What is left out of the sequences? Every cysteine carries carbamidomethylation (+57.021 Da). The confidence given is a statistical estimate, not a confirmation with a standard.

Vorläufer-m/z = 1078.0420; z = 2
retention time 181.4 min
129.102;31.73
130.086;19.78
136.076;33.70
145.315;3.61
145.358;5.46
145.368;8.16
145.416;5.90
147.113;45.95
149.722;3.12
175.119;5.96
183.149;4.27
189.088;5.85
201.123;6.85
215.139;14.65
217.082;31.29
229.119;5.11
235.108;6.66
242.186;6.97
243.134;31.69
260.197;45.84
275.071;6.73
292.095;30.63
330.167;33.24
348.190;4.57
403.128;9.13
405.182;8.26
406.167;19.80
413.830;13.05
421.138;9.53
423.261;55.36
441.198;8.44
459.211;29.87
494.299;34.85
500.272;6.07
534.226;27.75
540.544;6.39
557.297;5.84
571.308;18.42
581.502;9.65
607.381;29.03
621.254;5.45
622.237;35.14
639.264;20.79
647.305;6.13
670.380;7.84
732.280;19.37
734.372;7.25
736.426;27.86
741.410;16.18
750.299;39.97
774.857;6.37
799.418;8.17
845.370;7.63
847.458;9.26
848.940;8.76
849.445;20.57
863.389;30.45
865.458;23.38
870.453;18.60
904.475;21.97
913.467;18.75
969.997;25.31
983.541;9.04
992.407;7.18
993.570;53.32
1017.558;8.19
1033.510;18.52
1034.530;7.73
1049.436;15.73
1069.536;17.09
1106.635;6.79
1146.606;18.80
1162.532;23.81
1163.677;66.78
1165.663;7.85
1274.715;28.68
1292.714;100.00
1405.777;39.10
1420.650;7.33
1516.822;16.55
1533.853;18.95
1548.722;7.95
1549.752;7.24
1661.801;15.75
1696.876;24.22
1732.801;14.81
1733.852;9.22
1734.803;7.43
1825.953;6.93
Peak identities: y1 +K 147.113 | y2 +L 260.197 | y3 +Y 423.261 | y4 +A 494.299 | y5 +L 607.381 | y6 +E 736.426 | y7 +E 865.458 | y8 +K 993.570 | y9 +L 1106.635 | y10 +G 1163.677 | y11 +E 1292.714 | y12 +I 1405.777 | y13 +Q 1533.853 | y14 +M[Dioxidation] 1696.876 | y14++ 848.940 | y15 +E 1825.953 | y15++ 913.467 | y16++ +L 969.997 | b2 +TD 217.082 | b3 +L 330.167 | b4 +E 459.211 | b5 +M[Dioxidation] 622.237 | b6 +Q 750.299 | b7 +I 863.389 | b8 +E 992.407 | b9 +G 1049.436 | b10 +L 1162.532 | b13 +KEE 1548.722 | b13++ 774.857 | b14 +L 1661.801 | b15 +A 1732.801 | y1-H2O 129.102 | y1-NH3 130.086 | y2-H2O 242.186 | y7-H2O 847.458 | y11-H2O 1274.715 | y13-NH3 1516.822 | y15-H2O++ 904.475 | b4-H2O 441.198 | b6-H2O 732.280 | b7-H2O 845.370 | a2 189.088 | parent-NH3++ 1069.536 | internal-DL-CO 201.123 | internal-LE-CO 215.139 | internal-DL 229.119 | internal-AY 235.108 | internal-LE 243.134 | internal-M[Dioxidation]Q 292.095 | internal-LAY 348.190 | internal-EM[Dioxidation]Q-H2O 403.128 | internal-M[Dioxidation]QI 405.182 | internal-LEM[Dioxidation] 406.167 | internal-EM[Dioxidation]Q 421.138 | internal-LKEE 500.272 | internal-LEM[Dioxidation]Q 534.226 | Imm-Y 136.076
ID: TDLEM[Dioxidation]QIEGLKEELAYLK
Match confidence: 90%
Molecular formula: C94H155N21O34S; Monoisotopic mass: 2154.0766 Da; Precursor mass error: -3.3 ppm; Matched intensity: 81%; Bond coverage: 16 of 17; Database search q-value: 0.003; Protein: Keratin, type I cytoskeletal 19 (KRT19, P08727); Position in protein: 198-215; Measured neutral mass: 2154.069 Da; Order not shown by the fragments: T1-D2

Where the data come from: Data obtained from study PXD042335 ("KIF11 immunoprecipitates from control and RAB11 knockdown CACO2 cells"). In terms of species, the sample is from Homo sapiens. Sample details: strain: Caco2; material: cell lysate immunoprecipitate; genotype: RAB11 knockdown; treatment: anti-KIF11 immunoprecipitation. Cleaved with trypsin. How were the spectra acquired? On Q Exactive HF, using HCD.